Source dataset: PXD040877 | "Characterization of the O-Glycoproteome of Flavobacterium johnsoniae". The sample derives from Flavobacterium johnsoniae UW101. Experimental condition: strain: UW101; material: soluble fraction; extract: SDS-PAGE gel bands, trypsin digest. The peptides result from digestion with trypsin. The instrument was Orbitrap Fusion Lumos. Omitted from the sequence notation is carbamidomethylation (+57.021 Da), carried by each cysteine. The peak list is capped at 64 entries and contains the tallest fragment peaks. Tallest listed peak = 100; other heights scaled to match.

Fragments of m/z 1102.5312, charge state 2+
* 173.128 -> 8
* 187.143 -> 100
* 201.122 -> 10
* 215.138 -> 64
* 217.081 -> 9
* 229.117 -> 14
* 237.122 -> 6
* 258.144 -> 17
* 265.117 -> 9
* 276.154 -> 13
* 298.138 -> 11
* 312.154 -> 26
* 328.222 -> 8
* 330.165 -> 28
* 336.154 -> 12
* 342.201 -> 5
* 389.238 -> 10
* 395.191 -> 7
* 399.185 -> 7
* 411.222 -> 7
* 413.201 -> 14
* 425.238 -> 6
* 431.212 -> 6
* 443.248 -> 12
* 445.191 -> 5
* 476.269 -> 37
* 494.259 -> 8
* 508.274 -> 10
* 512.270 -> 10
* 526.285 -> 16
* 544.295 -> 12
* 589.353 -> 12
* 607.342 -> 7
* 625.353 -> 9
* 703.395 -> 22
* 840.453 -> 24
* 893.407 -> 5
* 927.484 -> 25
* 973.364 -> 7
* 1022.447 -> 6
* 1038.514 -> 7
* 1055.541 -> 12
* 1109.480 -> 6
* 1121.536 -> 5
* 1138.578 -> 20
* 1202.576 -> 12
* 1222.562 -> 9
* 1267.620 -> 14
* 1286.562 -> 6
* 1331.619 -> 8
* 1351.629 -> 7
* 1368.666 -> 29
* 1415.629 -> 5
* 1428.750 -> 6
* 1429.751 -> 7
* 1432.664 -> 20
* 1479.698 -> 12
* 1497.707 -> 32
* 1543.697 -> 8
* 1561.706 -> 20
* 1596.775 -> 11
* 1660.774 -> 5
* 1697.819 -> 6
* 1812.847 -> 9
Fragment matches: y2 = 276.154, y3 = 389.238, y4 = 476.269, y5 = 589.353, y6 = 703.395, y7 = 840.453, y8 = 927.484, y9 = 1055.541, y10 = 1202.576, y11 = 1331.619, y12 = 1432.664, y13 = 1561.706, y14 = 1660.774, b2 = 215.138, b3 = 328.222, b4 = 443.248, b5 = 544.295, y2-H2O = 258.144, y9-NH3 = 1038.514, y10-CH4SO = 1138.578, y11-CH4SO = 1267.620, y12-CH4SO = 1368.666, y12-NH3 = 1415.629, y13-CH4SO = 1497.707, y13-H2O = 1543.697, y14-CH4SO = 1596.775, y15-CH4SO = 1697.819, y16-CH4SO = 1812.847, b4-H2O = 425.238, b5-H2O = 526.285, b6-H2O = 625.353, a2 = 187.143, internal TV-CO = 173.128, internal TV = 201.122, internal DT = 217.081, internal ID = 229.117, internal IDT-H2O = 312.154, internal IDT = 330.165, internal IID = 342.201, internal TVET = 431.212, internal DTVE = 445.191
Matches:
* TIIDTVETEM[Oxidation]QSHNISLEK (near certain)
Molecular formula: C92H154N24O36S
Explained intensity: 80%
Backbone bonds with an ion: 16 of 18
Protein match: Cytochrome B561 (Fjoh_4470, A5FBE0)
Measured neutral mass: 2203.048 Da